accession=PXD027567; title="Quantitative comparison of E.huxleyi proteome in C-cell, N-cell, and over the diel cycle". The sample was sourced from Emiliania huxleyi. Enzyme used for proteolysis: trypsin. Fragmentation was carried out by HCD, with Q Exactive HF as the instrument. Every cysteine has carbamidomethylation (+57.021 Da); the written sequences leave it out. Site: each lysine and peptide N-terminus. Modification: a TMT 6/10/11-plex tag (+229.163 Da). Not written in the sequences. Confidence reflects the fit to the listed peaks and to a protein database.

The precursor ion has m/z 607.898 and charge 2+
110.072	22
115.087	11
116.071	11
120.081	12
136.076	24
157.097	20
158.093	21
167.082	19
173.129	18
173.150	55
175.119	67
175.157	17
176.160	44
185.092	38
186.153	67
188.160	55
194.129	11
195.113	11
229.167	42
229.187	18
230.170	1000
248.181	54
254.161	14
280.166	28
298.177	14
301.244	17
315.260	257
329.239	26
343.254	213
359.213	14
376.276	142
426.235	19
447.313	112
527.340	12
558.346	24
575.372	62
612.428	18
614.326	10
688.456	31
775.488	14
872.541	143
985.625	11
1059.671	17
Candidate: LPSIQAK, near certain
PTMs: only the fixed ones
Molecular formula: C50[13C]8H101N11[15N]2O14
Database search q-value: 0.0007
Organism: Emiliania huxleyi
Residues whose order the peaks leave open: none
Identified fragments:
230.170,whole tag
280.166,internal PSI-H2O
298.177,internal PSI
315.260,a(1)
343.254,b(1)
376.276,y(1)
426.235,internal PSIQ
447.313,y(2)
527.340,b(3)
558.346,y(3)-NH3
575.372,y(3)
688.456,y(4)
775.488,y(5)
872.541,y(6)